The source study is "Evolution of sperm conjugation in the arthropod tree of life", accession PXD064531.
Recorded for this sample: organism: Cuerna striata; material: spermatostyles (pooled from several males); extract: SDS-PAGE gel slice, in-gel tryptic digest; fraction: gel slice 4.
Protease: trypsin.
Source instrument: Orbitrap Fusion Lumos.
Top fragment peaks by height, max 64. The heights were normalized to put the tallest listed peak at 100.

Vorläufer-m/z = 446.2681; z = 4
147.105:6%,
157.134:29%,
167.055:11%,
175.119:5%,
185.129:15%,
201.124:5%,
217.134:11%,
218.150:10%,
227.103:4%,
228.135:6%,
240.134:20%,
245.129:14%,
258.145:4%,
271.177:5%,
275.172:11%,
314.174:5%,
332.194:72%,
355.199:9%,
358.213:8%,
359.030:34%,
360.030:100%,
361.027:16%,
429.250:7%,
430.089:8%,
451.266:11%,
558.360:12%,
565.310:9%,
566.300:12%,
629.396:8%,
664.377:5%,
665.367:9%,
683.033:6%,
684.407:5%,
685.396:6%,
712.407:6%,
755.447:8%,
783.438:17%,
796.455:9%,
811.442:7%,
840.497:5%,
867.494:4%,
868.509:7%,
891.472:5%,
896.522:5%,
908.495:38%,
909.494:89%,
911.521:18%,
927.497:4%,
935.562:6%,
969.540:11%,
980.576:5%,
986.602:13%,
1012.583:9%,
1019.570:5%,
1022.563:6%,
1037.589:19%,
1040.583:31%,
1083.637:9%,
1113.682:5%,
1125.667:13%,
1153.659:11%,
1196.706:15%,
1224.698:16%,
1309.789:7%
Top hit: ALEKPEKPFLAILGGAK (0.99)
Formula: C84H140N20O22
Share of listed intensity explained: 37%
Bonds covered: 9 of 16
Observed mass: 1781.043 Da
Stretches of unproven order: A1-L2, K4-K7, P8-F9, A16-K17
Peak identities: 218.150 -> y2, 275.172 -> y3, 332.194 -> y4, 558.360 -> y6, 629.396 -> y7, 986.602 -> y10, 185.129 -> b2, 314.174 -> b3, 796.455 -> b7, 1040.583 -> b9, 1153.659 -> b10, 1224.698 -> b11, 201.124 -> y2-NH3, 258.145 -> y3-NH3, 1022.563 -> b9-H2O, 157.134 -> a2, 1012.583 -> a9, 1125.667 -> a10, 1196.706 -> a11, 228.135 -> internal LGG, 355.199 -> internal EKP, 358.213 -> internal PFL, 429.250 -> internal PFLA, 712.407 -> internal PEKPFL